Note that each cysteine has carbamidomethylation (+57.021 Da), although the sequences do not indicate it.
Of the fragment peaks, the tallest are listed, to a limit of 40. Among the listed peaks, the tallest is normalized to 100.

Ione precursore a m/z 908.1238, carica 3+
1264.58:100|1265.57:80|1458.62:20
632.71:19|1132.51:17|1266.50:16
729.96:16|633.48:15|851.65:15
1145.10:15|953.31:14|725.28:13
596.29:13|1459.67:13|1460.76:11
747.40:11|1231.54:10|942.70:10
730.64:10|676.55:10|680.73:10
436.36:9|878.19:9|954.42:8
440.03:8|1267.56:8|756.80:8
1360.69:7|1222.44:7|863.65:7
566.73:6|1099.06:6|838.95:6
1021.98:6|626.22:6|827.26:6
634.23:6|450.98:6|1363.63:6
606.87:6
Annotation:
436.36	y_4
596.29	y_5
606.87	b_12-H2O++
632.71	y_11++
676.55	b_6
680.73	b_13++
725.28	y_6
729.96	b_14++
953.31	y_8
954.42	y_8 iso1
1231.54	y_23-H2O++
1264.58	y_11
1265.57	y_11 iso1
1363.63	y_12
1458.62	b_14
1459.67	b_14 iso1
Possible identities:
1. LEGELK(+6)GPSVDVEVPDVDLECPDAK(+6) [probable]
Modifications: a heavy SILAC label on K6 and a heavy SILAC label on K25; Molecular formula: C104[13C]12H188N28O44S; Theoretical neutral mass: 2721.3458 Da; Precursor error: +1.4 ppm; Explained intensity: 61%; Bond coverage: 7 of 24; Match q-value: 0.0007; Source protein: AHNAK nucleoprotein (Ahnak, E9Q616); Taxon: Mus musculus; Residues the ladder does not order: L1-K6, G7-E13, P15-V17, D18-L19, P22-K25

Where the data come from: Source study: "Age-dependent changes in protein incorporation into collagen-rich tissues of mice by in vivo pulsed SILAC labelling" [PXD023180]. Sampled organism(s): Mus musculus. Sample conditions: treatment: pulsed SILAC heavy lysine diet. Proteins were proteolysed with trypsin. Fragment ions were generated by CID. Low-resolution MS/MS; allow 0.5 m/z on fragment masses.